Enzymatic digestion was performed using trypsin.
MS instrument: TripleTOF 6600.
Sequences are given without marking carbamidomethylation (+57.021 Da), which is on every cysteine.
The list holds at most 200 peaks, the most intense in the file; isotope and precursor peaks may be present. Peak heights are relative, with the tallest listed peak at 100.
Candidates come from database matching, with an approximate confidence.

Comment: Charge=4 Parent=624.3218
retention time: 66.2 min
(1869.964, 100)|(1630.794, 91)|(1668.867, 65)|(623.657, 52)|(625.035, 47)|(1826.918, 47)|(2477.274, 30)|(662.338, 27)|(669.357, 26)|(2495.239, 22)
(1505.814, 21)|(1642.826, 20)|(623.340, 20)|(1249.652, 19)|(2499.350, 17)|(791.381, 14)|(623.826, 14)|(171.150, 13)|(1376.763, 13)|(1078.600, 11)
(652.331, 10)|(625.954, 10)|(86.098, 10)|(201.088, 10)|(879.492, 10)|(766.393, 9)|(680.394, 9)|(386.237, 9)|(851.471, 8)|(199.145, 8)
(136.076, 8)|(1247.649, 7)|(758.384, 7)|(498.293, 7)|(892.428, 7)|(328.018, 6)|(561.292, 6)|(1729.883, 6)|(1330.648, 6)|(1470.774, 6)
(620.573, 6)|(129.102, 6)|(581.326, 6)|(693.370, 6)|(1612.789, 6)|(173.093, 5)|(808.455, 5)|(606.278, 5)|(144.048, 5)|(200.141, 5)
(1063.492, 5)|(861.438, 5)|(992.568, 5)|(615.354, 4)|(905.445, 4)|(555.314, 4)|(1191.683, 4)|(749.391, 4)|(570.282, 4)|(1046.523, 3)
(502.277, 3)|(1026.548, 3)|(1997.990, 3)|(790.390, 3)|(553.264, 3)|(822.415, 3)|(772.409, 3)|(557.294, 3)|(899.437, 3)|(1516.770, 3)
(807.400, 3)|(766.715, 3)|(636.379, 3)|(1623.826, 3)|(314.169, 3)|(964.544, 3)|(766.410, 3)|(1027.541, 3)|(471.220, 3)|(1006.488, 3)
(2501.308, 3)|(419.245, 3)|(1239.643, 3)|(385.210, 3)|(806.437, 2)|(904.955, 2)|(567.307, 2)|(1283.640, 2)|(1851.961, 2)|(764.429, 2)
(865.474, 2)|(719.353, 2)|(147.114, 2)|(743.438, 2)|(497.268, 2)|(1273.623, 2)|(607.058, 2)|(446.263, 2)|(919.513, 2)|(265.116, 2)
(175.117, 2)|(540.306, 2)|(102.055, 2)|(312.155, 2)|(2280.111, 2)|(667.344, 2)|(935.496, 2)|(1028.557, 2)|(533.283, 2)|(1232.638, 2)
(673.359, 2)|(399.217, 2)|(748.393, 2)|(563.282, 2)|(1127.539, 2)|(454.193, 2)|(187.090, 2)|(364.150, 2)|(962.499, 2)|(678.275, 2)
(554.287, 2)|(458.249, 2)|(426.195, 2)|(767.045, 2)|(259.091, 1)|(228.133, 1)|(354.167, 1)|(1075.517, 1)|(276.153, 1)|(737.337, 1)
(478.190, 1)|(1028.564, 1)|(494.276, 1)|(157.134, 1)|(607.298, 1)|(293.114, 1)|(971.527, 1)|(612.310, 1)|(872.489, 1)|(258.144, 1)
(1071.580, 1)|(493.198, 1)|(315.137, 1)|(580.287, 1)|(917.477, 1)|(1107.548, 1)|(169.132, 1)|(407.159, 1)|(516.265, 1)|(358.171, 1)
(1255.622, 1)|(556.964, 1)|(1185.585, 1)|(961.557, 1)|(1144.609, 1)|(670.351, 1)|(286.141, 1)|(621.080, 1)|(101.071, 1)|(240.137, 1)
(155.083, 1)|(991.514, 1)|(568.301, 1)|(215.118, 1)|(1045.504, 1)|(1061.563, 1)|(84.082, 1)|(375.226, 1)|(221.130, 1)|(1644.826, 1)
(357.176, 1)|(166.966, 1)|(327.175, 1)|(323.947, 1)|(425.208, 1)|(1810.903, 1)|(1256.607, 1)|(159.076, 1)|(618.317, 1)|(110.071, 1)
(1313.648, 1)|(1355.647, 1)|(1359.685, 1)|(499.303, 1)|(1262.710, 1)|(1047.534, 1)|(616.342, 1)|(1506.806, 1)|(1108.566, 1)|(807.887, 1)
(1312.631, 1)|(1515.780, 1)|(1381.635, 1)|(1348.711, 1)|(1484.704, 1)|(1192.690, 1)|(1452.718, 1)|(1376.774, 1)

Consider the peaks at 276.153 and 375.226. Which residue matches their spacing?
The gap comes to 99.073. The residue that fits is valine (V), residue mass 99.068.

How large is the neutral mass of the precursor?
By the relation M = (m/z − 1.00728) × 4, M is 2493.258 Da.

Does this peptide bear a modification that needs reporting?
No, none.

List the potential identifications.
VVDALGNPVDGKGPLGNTQTDAVEK
ID confidence: 99%

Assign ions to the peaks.
y1 at 147.114, y2 at 276.153, y3 at 375.226, y4 at 446.263, y5 at 561.292, y6 at 662.338, y7 at 790.390, b2 at 199.145, b3 at 314.169, b4 at 385.210, b5 at 498.293, b6 at 555.314, b7 at 669.357, b8 at 766.410, b9 at 865.474, y1-H2O at 129.102, y2-H2O at 258.144, y4-NH3^2+ at 215.118, y12-NH3 at 1255.622, y13-NH3 at 1312.631, y16-NH3 at 1612.789, y18-NH3^2+ at 904.955, y21-H2O^2+ at 1046.523, b7-NH3 at 652.331, b8-H2O at 748.393, b8-NH3 at 749.391, b10-H2O at 962.499, a2 at 171.150, parent^2+ at 1247.649, imm. K-NH3 at 84.082, imm. L/I at 86.098, imm. Q at 101.071, imm. E at 102.055

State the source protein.
ATP synthase subunit alpha (atpA, A0A0B7D4E3), residues 108 to 132.

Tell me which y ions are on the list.
y1, y2, y3, y4, y5, y6 and y7.